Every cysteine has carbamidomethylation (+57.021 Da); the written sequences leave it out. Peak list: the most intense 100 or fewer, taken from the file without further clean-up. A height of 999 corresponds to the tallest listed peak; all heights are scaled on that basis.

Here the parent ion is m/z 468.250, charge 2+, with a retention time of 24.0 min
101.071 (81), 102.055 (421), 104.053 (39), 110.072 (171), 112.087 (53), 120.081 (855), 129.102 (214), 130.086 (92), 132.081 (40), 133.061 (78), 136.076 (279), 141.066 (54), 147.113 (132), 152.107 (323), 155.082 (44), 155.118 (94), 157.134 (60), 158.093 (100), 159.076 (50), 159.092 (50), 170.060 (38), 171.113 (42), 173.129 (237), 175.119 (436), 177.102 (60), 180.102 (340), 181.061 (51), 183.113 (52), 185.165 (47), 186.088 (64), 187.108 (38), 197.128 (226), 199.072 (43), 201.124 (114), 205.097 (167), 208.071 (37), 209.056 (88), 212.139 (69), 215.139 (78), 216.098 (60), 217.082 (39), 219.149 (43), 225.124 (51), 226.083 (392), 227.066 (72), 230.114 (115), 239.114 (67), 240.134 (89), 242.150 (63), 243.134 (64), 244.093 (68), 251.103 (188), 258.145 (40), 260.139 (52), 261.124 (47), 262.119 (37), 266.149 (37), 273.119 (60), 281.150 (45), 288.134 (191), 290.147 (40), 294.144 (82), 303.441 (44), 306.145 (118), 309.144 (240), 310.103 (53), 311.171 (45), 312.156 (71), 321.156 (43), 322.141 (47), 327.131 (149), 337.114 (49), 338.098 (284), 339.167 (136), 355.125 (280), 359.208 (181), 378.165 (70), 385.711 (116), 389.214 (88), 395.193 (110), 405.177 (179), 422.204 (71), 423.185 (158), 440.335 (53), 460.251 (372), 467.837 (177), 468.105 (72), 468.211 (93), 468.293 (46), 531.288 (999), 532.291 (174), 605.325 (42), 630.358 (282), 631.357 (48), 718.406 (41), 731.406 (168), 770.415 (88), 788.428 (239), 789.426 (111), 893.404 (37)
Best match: FGTVAAVDR (prob. 0.99)
Modified residues: none | Theoretical neutral mass: 934.4872 Da | Bond coverage: 8 of 8 | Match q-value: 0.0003 | Protein: Phenolphthiocerol/phthiocerol polyketide synthase subunit C (ppsC, P96202) | Organism: Mycobacterium tuberculosis | Observed mass: 934.485 Da
Peaks accounted for:
  112.087 imm(R-NH3)
  120.081 imm(F)
  158.093 y1-NH3
  175.119 y1
  177.102 a2
  205.097 b2
  240.134 internal GTV-H2O
  242.150 internal VAA
  258.145 internal GTV
  266.149 y5++
  273.119 y2-NH3
  288.134 b3-H2O
  290.147 y2
  306.145 b3
  385.711 y8-H2O++
  389.214 y3
  460.251 y4
  531.288 y5
  532.291 y5 isotope
  630.358 y6
  631.357 y6 isotope
  731.406 y7
  770.415 y8-H2O
  788.428 y8
  789.426 y8 isotope

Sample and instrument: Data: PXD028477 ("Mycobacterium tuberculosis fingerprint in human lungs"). Organisms in this study: Homo sapiens and Mycobacterium tuberculosis H37Rv. Sample conditions: material: exhaled breath condensate; extract: total protein, trypsin digest. enzyme=trypsin. The instrument used was Q Exactive HF-X.